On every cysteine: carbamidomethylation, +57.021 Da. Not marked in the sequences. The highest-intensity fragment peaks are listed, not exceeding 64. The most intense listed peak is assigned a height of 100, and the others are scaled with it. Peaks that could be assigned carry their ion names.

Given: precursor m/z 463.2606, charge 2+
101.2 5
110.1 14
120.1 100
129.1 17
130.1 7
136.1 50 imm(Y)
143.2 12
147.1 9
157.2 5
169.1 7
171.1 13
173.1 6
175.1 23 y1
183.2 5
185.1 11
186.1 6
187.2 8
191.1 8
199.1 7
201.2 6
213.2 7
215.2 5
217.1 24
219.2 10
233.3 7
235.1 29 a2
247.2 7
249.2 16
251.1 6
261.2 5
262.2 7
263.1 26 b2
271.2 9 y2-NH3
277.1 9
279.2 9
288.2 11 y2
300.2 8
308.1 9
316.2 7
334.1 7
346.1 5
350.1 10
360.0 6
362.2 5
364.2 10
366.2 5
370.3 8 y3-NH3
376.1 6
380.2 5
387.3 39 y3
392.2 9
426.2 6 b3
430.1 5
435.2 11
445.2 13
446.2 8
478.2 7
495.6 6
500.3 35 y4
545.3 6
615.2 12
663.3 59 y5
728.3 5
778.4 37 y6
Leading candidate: FDYIVLR (very high)
Formula: C45H68N10O11
Precursor mass error: -0.3 ppm
Bond coverage: 6 of 6
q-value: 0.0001

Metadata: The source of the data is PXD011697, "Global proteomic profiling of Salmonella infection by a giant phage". Organism: Salmonella phage SPN3US. Sample details: material: cells; medium: M9CA medium with glucose. Proteins were proteolysed with trypsin. Mass spectrometer used: Orbitrap Fusion Lumos. Low-resolution MS/MS; allow 0.5 m/z on fragment masses.